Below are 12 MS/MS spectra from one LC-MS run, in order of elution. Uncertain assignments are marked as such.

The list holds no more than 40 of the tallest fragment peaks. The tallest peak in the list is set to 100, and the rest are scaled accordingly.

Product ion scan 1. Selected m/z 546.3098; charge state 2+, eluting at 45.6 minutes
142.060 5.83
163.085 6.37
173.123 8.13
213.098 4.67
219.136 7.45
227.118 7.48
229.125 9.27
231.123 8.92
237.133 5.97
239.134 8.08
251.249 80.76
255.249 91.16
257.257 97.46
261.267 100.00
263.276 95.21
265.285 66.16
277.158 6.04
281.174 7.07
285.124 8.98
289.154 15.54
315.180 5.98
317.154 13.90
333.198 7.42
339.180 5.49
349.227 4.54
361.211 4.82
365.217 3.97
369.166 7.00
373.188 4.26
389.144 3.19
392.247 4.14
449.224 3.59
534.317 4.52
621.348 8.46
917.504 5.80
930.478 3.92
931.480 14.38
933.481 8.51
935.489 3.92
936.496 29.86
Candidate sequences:
1. (+304.21)-SAASLNS(-18.01)R: low
Precursor neutral mass: 1090.605 Da
Interpreted peaks:
227.118 y2-NH3
392.247 b1
534.317 b3
621.348 b4
917.504 b7

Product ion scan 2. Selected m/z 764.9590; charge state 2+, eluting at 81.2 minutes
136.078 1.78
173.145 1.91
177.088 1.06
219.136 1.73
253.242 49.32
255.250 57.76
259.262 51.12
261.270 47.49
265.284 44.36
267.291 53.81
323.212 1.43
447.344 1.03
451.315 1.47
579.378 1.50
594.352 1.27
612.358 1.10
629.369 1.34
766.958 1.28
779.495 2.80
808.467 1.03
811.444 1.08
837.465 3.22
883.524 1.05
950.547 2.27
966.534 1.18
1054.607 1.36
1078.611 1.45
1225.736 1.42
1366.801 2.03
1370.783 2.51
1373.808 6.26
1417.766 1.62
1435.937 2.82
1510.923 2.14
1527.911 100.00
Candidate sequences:
1. (+304.21)-GLSTSSLQK(+304.21): moderate
Precursor neutral mass: 1527.903 Da
Interpreted peaks:
579.378 y2
779.495 y4
837.465 b6
950.547 b7
1054.607 y7
1078.611 b8

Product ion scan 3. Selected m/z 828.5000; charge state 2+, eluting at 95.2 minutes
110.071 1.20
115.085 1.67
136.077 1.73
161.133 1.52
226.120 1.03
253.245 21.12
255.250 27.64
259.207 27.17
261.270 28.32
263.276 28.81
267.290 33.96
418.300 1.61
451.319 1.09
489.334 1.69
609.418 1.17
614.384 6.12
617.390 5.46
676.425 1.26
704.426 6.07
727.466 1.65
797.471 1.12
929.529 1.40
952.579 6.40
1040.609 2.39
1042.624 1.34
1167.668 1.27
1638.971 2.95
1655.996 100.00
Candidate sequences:
1. (+304.21)-LAQSPQLYK(+304.21): high
Elemental formula: C64[13C]14H128N14[15N]4O20
Precursor neutral mass: 1654.985 Da
Termini: one end was not made by the enzyme
Interpreted peaks:
136.077 imm Y
418.300 b1
451.319 y1
489.334 b2
614.384 y2
617.390 b3
704.426 b4
727.466 y3
929.529 b6
952.579 y5
1042.624 b7
1167.668 y7
1655.996 precursor

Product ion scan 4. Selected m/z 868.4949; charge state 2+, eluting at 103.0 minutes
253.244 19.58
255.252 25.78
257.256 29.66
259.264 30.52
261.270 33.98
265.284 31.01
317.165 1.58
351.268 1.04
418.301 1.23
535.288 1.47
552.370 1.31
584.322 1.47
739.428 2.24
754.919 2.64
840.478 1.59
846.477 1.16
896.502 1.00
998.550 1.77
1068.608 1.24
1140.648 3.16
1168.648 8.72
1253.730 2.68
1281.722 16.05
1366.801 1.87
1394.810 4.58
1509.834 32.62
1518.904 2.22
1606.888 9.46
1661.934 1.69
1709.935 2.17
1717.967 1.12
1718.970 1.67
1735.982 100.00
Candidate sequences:
1. (+304.21)-IYSATGTWTK(+304.21): high
Elemental formula: C68[13C]14H128N14[15N]4O22
Precursor neutral mass: 1734.975 Da
Termini: one end was not made by the enzyme
Interpreted peaks:
418.301 b1
552.370 y2
739.428 b4
840.478 b5
896.502 y5
998.550 b7
1068.608 y7
1735.982 precursor

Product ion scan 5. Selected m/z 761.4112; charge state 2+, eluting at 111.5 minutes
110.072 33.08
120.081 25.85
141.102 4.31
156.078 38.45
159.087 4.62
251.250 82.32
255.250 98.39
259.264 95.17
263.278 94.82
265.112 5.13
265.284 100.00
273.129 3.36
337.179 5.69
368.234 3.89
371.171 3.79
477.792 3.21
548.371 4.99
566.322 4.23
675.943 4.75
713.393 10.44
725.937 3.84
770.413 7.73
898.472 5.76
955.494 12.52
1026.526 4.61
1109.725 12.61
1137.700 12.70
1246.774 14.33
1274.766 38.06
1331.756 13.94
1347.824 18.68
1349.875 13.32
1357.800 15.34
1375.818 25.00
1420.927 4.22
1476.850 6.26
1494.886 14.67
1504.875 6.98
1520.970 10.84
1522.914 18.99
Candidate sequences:
1. (+304.21)-GFGFGQGAGALVH: high
Elemental formula: C64[13C]7H105N17[15N]2O18
Taxon: Cricetulus griseus
Precursor neutral mass: 1520.808 Da
Termini: one end was not made by the enzyme
Interpreted peaks:
110.072 imm H
120.081 imm F
156.078 y1
368.234 y3
566.322 b3
713.393 b4
770.413 b5
898.472 b6
955.494 b7
1026.526 b8

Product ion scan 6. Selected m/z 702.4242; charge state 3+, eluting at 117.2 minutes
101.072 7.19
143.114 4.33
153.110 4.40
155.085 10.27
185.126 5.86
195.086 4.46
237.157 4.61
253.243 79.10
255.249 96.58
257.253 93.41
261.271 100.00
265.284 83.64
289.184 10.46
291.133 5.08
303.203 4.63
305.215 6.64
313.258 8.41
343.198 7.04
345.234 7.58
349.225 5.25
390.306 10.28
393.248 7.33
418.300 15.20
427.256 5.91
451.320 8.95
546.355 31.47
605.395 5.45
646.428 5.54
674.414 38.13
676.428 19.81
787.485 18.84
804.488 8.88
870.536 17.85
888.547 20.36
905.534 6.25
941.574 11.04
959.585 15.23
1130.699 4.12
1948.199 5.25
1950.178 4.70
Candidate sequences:
1. (+304.21)-IQQLTALGATQAT(-18.01)AK(+304.21): high
Elemental formula: C81[13C]14H163N21[15N]4O27
Taxon: Cricetulus griseus
Precursor neutral mass: 2104.251 Da
Interpreted peaks:
101.072 imm Q
303.203 y3²⁺
305.215 whole tag
343.198 QLT internal
390.306 a1
418.300 b1
451.320 y1
546.355 b2
605.395 y3
646.428 a3
674.414 b3
676.428 y4
804.488 y5
870.536 b5-H2O
888.547 b5
905.534 y6
941.574 b6-H2O
959.585 b6

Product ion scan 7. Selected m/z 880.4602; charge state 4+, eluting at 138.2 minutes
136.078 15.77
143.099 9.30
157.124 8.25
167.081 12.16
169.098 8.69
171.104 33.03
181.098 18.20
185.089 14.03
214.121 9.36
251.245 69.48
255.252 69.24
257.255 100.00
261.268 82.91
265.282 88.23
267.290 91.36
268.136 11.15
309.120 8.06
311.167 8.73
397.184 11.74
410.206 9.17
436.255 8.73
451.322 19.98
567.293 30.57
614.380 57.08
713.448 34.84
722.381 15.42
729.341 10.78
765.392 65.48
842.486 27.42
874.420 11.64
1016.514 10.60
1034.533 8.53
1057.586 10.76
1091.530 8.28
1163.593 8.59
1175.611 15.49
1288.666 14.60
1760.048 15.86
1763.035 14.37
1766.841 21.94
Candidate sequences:
1. (+304.21)-MMPTPTAGTLSC(+57.02)NVALQPSTVSQEVYK(+304.21): high
Elemental formula: C140[13C]14H254N34[15N]4O48S3
Taxon: Cricetulus griseus
Precursor neutral mass: 3517.812 Da
Termini: one end was not made by the enzyme
Interpreted peaks:
136.078 imm Y
436.255 b1
451.322 y1
567.293 b2
614.380 y2
713.448 y3
765.392 b4
842.486 y4
1016.514 b7-H2O
1034.533 b7
1057.586 y6

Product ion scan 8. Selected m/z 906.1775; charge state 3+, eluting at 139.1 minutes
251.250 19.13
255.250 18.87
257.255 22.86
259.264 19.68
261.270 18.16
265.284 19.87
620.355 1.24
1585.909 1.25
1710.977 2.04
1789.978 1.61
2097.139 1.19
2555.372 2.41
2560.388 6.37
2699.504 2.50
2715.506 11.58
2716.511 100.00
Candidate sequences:
1. (+304.21)-SLDLGTDK(+304.21)FGFGFGGTGK(+304.21): low
Precursor neutral mass: 2715.511 Da
Interpreted peaks:
620.355 b3
1585.909 b9
1710.977 y11
1789.978 b11
2097.139 y15
2716.511 precursor

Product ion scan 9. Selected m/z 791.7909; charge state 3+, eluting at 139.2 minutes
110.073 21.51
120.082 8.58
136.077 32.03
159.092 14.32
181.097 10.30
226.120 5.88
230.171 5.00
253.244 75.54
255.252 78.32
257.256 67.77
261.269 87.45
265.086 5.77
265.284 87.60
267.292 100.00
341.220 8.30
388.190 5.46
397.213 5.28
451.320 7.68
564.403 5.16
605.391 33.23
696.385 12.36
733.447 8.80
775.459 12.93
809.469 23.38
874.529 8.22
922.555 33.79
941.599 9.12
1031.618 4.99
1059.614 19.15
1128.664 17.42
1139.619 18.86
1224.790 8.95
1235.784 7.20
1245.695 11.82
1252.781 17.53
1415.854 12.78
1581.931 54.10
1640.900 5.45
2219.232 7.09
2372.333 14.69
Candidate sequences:
1. (+304.21)-DLYLIHWPQGLQPGK(+304.21): very high
Elemental formula: C100[13C]14H175N23[15N]4O27
Taxon: Cricetulus griseus
Precursor neutral mass: 2372.351 Da
Termini: one end was not made by the enzyme
Interpreted peaks:
110.073 imm H
136.077 imm Y
159.092 imm W
451.320 y1
605.391 y3
696.385 b3
733.447 y4
809.469 b4
922.555 b5
1031.618 y7
1059.614 b6
1128.664 y8
1245.695 b7
1640.900 b11

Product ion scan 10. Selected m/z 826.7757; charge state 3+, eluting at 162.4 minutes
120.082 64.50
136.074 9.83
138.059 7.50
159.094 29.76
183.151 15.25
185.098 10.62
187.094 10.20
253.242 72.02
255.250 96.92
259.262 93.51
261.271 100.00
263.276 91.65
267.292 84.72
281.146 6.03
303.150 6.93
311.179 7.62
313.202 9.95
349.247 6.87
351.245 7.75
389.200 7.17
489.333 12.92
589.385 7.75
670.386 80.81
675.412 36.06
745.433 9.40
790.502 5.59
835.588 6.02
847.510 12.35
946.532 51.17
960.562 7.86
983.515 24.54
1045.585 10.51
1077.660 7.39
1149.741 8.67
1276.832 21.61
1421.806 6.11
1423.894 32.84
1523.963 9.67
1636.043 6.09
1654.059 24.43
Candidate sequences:
1. (+304.21)-LAWVGDVFTTTPTDPRPLTS: high
Elemental formula: C107[13C]7H177N25[15N]2O34
Precursor neutral mass: 2477.305 Da
Termini: one end was not made by the enzyme
Interpreted peaks:
120.082 imm F
159.094 imm W
489.333 b2
670.386 y6
675.412 b3
946.532 b6
983.515 y9
1045.585 b7

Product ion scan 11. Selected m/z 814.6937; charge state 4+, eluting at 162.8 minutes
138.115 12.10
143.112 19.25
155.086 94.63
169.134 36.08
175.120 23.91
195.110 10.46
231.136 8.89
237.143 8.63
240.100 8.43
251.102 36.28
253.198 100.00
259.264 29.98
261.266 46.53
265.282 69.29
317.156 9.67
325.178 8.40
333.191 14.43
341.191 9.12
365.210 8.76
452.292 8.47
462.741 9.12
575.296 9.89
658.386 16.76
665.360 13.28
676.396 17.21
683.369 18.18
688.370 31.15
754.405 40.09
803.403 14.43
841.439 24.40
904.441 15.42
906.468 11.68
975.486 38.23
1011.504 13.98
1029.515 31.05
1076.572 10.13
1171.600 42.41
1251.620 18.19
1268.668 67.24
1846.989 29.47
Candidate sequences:
1. (+304.21)-FSGSASTSLLGPPPGLLTPPVATDLSQNAR: high
Elemental formula: C138[13C]7H236N36[15N]2O46
Precursor neutral mass: 3254.746 Da
Termini: one end was not made by the enzyme
Interpreted peaks:
175.120 y1
575.296 y5
665.360 b4-H2O
683.369 b4
688.370 y6
754.405 b5
803.403 y7
841.439 b6
904.441 y8
975.486 y9
1011.504 b8-H2O
1029.515 b8
1171.600 y11
1251.620 y12-NH3
1268.668 y12
1846.989 y18

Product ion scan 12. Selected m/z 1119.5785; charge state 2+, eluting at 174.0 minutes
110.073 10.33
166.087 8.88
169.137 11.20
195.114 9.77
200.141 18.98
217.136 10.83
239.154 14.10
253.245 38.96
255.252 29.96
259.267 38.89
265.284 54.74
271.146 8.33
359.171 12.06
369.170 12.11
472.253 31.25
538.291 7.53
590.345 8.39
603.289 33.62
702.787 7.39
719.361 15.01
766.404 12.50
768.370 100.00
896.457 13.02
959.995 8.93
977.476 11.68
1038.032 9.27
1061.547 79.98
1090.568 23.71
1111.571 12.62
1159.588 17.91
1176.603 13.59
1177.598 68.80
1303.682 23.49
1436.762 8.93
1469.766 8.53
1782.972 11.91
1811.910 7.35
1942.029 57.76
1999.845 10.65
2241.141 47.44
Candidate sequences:
1. (+304.21)-SPTTGNDLSPPVPFNLMF: high
Elemental formula: C96[13C]7H157N21[15N]2O30S
Precursor neutral mass: 2237.142 Da
Termini: one end was not made by the enzyme
Interpreted peaks:
166.087 y1
195.114 PP internal
359.171 PFN internal
472.253 PFNL internal
590.345 b3
768.370 y6
977.476 b7
1061.547 y9
1090.568 b8
1159.588 b9-H2O
1177.598 b9
1811.910 b15-NH3
1942.029 b16

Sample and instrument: Taxonomy: Cricetulus griseus. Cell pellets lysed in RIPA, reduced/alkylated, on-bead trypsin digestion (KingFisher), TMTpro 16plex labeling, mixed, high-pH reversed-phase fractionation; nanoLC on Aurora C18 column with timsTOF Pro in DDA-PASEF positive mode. Recorded for this sample: run type: fraction series; strain: CHO-K1 GS; material: cells; extract: tryptic peptides, high pH reversed-phase fraction; fraction: fraction 4. Peptides were generated by digestion with trypsin. The instrument was timsTOF Pro.